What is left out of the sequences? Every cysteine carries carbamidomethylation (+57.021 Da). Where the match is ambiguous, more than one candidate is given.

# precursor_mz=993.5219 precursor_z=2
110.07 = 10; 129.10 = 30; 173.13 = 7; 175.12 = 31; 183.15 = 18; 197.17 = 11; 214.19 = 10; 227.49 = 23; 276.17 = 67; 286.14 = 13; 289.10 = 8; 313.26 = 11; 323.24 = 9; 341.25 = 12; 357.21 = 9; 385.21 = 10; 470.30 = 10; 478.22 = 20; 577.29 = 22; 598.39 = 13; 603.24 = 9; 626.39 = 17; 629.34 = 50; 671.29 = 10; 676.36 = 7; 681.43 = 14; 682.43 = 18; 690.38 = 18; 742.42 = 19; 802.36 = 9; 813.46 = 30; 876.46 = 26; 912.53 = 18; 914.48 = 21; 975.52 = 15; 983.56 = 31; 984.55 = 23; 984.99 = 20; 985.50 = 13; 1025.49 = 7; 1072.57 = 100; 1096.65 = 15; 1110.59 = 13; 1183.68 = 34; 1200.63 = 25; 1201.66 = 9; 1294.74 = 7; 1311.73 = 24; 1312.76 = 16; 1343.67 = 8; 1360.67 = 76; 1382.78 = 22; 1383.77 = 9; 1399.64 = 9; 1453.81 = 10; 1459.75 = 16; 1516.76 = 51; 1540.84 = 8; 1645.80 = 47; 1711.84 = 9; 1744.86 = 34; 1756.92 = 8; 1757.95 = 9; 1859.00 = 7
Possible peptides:
1. KIVEGVCQPVWLVSDTR, confident
Modified residues: only the fixed ones
Theoretical neutral mass: 1985.0404 Da
Precursor mass error: -5.6 ppm
Share of listed intensity explained: 54%
Bonds covered: 14 of 16
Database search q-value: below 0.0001
Taxon: Bos taurus
Observed mass: 1985.029 Da
Residues whose order the peaks leave open: K1-I2, S14-D15
Explained peaks:
110.07 = 10 none; 129.10 = 30 none; 173.13 = 7 none; 175.12 = 31 y1; 183.15 = 18 none; 197.17 = 11 none; 214.19 = 10 a2; 227.49 = 23 none; 276.17 = 67 y2; 286.14 = 13 int(VEG); 289.10 = 8 int(CQ); 313.26 = 11 a3; 323.24 = 9 b3-H2O; 341.25 = 12 b3; 357.21 = 9 none; 385.21 = 10 int(VEGV); 470.30 = 10 b4; 478.22 = 20 y4; 577.29 = 22 y5; 598.39 = 13 a6; 603.24 = 9 none; 626.39 = 17 b6; 629.34 = 50 none; 671.29 = 10 none; 676.36 = 7 none; 681.43 = 14 none; 682.43 = 18 none; 690.38 = 18 y6; 742.42 = 19 none; 802.36 = 9 none; 813.46 = 30 none; 876.46 = 26 y7; 912.53 = 18 none; 914.48 = 21 b8; 975.52 = 15 y8; 983.56 = 31 none; 984.55 = 23 none; 984.99 = 20 none; 985.50 = 13 none; 1025.49 = 7 none; 1072.57 = 100 y9; 1096.65 = 15 none; 1110.59 = 13 b10; 1183.68 = 34 none; 1200.63 = 25 y10; 1201.66 = 9 none; 1294.74 = 7 none; 1311.73 = 24 none; 1312.76 = 16 none; 1343.67 = 8 none; 1360.67 = 76 y11; 1382.78 = 22 none; 1383.77 = 9 none; 1399.64 = 9 none; 1453.81 = 10 none; 1459.75 = 16 y12; 1516.76 = 51 y13; 1540.84 = 8 none; 1645.80 = 47 y14; 1711.84 = 9 none; 1744.86 = 34 y15; 1756.92 = 8 none; 1757.95 = 9 none; 1859.00 = 7 none

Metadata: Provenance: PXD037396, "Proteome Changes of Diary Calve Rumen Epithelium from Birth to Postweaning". The sample originates from Bos taurus. Recorded for this sample: strain: Holstein; material: rumen epithelium. Enzyme used for proteolysis: trypsin. Instrument and fragmentation method: Q Exactive HF, HCD.